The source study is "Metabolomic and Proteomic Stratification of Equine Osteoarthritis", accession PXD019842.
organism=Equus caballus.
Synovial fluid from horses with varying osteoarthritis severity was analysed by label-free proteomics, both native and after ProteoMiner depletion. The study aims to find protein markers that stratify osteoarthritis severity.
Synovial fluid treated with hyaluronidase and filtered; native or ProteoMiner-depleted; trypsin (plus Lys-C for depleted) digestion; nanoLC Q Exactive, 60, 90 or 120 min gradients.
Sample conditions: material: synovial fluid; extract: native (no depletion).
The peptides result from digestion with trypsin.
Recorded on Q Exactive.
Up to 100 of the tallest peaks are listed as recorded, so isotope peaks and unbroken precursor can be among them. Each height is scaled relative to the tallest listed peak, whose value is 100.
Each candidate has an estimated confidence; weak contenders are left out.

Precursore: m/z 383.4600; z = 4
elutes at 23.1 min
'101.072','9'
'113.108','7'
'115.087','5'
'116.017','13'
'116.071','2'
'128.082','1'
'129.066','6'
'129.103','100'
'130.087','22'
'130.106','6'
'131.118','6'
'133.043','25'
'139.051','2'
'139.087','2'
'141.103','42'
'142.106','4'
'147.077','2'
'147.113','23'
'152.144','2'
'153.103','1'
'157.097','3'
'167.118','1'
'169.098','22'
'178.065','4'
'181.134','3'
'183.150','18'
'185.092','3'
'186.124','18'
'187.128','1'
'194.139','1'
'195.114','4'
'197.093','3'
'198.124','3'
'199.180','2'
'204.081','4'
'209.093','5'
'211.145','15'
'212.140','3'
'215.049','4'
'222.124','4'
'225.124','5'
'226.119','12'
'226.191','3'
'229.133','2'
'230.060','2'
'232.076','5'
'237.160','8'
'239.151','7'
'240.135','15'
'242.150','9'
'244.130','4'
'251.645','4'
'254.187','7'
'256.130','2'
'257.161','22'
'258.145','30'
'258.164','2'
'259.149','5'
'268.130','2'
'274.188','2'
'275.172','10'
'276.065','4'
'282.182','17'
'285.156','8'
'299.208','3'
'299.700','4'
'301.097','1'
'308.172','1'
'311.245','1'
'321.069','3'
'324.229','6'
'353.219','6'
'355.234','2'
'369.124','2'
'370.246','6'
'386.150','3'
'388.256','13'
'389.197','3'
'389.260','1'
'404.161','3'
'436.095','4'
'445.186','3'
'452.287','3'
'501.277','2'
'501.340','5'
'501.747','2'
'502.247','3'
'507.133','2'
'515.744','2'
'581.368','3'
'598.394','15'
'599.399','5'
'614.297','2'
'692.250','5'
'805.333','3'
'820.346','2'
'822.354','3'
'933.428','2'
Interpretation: (cam)-LKAC(cam)C(cam)DKPLLQK
Probability correct: 60%
Competing matches: LK(cam)AC(cam)C(cam)DKPLLQK (10%)
What each peak is (best match):
147.113 y1 +K
275.172 y2 +Q
388.256 y3 +L
501.340 y4 +L
598.394 y5 +P
299.700 y5++
501.277 y8++ +C(cam)DK
299.208 b2 +(cam)-LK
370.246 b3 +A
805.333 b6 +C(cam)C(cam)D
933.428 b7 +K
515.744 b8++ +P
129.103 y1-H2O
130.087 y1-NH3
257.161 y2-H2O
258.145 y2-NH3
581.368 y5-NH3
355.234 y6-NH3++
282.182 b2-NH3
141.103 b2-H2O++
353.219 b3-NH3
324.229 int. PLL
404.161 int. C(cam)DK
436.095 int. C(cam)C(cam)D
452.287 int. PLLQ
507.133 int. AC(cam)C(cam)D
101.072 immonium Q
133.043 immonium C(cam)
130.106 y1-H2O isotope
258.164 y2-H2O isotope
259.149 y2-NH3 isotope
389.260 y3 isotope
599.399 y5 isotope